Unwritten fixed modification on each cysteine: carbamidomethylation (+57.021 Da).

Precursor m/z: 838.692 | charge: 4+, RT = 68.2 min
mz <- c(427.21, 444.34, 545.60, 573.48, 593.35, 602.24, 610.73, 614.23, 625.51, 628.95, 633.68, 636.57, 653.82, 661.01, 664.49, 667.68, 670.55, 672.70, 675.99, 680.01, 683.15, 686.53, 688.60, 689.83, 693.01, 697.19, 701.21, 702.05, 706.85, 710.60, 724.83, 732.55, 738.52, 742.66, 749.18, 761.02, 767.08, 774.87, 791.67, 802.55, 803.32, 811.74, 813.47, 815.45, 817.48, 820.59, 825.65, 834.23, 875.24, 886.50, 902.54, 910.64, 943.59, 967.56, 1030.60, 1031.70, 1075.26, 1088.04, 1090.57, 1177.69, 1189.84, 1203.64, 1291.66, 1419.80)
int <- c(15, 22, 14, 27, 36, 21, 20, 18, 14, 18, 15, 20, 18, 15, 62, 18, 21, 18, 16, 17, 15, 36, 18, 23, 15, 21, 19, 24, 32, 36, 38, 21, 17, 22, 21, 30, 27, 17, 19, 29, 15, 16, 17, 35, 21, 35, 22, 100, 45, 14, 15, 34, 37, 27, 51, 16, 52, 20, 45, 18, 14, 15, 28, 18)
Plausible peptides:
#1 THQLLAPDVDISELAVETKNFSGAELEGLVR - high
Elemental formula: C147H239N39O50
Share of listed intensity explained: 52%
Cleavages seen: 18 of 30
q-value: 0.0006
Source protein: Vesicle-fusing ATPase (NSF, A0A6J0U1B5)
Position in protein: 416-446
Organism: Pogona vitticeps
Observed mass: 3350.739 Da
Stretches of unproven order: T1-L5, P7-D10, S12-L14, G28-R31
Peaks accounted for: 444.34 y4, 573.48 y5, 686.53 y6, 815.45 y7, 886.50 y8, 943.59 y9, 1030.60 y10, 1177.69 y11, 1291.66 y12, 1419.80 y13, 761.02 y14 2+, 825.65 y15 2+, 875.24 y16 2+, 910.64 y17 2+, 1075.26 y20 2+, 593.35 b5, 664.49 b6, 1090.57 b10, 1203.64 b11, 767.08 b14 2+, 802.55 b15 2+, 1088.04 b20 2+, 710.60 b13 2+ or y13 2+, 834.23 precursor-H2O 4+

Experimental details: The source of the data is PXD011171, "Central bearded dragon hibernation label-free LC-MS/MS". Taxonomy: Pogona vitticeps. The sample was digested using trypsin. Instrument for these spectra: Orbitrap Fusion Lumos. Fragment m/z values are accurate only to about 0.5.